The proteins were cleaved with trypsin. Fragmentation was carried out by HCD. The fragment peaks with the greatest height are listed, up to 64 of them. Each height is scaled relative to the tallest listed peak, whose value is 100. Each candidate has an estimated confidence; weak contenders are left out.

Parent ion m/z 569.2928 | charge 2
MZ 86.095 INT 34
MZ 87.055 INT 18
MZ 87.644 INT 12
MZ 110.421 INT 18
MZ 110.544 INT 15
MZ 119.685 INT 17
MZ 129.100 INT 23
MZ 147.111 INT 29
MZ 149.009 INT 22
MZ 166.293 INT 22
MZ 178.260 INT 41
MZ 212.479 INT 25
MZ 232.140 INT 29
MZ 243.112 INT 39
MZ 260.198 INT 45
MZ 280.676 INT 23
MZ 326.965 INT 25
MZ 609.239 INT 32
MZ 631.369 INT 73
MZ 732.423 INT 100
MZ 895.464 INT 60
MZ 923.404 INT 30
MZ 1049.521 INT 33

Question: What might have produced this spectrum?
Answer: AGNYTLEEIK 0.99

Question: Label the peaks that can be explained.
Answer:
* 86.095 = immonium L/I
* 87.055 = immonium N
* 147.111 = y1
* 243.112 = b3
* 260.198 = y2
* 631.369 = y5
* 732.423 = y6
* 895.464 = y7
* 1049.521 = y9-NH3